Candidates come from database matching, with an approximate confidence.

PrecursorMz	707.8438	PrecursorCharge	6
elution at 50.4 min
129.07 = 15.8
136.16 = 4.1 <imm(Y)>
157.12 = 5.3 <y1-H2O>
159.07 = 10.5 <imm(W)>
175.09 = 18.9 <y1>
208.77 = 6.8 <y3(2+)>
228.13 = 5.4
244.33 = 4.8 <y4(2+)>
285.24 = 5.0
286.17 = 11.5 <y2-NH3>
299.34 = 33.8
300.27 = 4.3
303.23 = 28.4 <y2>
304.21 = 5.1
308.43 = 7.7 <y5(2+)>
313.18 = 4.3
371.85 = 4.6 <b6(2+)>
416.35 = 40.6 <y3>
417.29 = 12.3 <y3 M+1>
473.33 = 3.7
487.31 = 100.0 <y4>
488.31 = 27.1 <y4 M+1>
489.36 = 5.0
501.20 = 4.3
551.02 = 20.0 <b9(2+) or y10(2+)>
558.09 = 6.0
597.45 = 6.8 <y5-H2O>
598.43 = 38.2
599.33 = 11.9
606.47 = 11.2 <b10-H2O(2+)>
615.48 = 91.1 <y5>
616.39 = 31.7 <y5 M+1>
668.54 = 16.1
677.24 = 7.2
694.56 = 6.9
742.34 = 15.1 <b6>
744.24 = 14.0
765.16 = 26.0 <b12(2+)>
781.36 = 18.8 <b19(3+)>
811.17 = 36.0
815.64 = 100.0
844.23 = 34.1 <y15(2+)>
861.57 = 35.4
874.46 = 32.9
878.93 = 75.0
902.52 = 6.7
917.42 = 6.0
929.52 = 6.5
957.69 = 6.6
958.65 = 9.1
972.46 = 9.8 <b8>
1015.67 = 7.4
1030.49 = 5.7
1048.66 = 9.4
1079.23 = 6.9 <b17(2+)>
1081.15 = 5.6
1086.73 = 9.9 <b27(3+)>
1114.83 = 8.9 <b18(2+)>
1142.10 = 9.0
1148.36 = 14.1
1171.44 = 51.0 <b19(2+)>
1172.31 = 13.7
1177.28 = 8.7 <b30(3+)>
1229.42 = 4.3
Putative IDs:
1) FHRDADETKEWIEEKNQALNTDNYGHDLASVQALQR	0.99
Mods: none; Chemical formula: C182H277N55O63; Calculated monoisotopic mass: 4241.0162 Da; Bonds covered: 14 of 35; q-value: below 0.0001; Source protein: Spectrin alpha chain, non-erythrocytic 1 (Sptan1, P16546); Location: 1238-1273; Taxon: Mus musculus; Neutral mass: 4241.019 Da; Order not fixed by the main ion series: F1-D6, E7-T8, K9-I12, E13-Q17, N20-T21, D22-D27, L28-S30

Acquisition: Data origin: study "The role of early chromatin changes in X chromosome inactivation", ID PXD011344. The sample analysed here came from Mus musculus. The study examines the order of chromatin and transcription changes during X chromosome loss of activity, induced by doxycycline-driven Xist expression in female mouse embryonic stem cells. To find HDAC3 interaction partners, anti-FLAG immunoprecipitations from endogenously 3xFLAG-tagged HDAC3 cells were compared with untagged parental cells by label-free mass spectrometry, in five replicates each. Digestion of the proteins employed trypsin. Acquired on Orbitrap Fusion with HCD. Low-resolution MS/MS; allow 0.5 m/z on fragment masses.